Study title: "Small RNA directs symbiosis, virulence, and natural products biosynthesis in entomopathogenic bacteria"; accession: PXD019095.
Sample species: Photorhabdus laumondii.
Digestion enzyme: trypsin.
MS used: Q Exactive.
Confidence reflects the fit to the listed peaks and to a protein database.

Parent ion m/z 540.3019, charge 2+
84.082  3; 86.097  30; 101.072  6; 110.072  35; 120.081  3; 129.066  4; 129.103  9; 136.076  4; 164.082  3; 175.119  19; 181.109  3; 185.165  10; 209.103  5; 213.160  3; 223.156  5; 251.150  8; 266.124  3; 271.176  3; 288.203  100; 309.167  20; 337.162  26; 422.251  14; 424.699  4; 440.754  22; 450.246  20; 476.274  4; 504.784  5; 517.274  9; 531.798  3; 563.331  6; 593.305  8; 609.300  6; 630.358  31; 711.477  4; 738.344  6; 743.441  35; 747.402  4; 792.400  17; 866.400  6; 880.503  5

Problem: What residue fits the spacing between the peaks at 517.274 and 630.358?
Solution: Taking the difference yields 113.084, in agreement with leucine or isoleucine (L/I), residue mass 113.084.

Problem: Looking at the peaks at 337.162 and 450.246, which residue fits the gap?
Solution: The gap comes to 113.084. The residue that fits is leucine or isoleucine (L/I), residue mass 113.084.

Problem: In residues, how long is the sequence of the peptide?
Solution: It has 10 residues.

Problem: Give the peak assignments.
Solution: 175.119 (y1); 288.203 (y2); 517.274 (y4); 630.358 (y5); 743.441 (y6); 880.503 (y7); 440.754 (y7 2+); 476.274 (y8 2+); 504.784 (y9 2+); 129.066 (b2); 337.162 (b4); 450.246 (b5); 563.331 (b6); 792.400 (b8); 271.176 (y2-NH3); 101.072 (a2); 309.167 (a4); 422.251 (a5); 181.109 (int. AH-CO); 209.103 (int. AH); 223.156 (int. HL-CO); 251.150 (int. HL); 266.124 (int. GAH); 86.097 (immonium L/I); 110.072 (immonium H)

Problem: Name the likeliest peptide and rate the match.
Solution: AGAHLINDIR (confidence 0.99)

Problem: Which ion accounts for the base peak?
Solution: m/z 288.203 is labelled y2, which refers to the last 2 residues (IR), charge 1+.

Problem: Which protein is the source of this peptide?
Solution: Dihydropteroate synthase (folP, A0A6L9JLY0), residues 109 to 118.

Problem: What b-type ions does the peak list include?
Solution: b2, b4, b5, b6 and b8.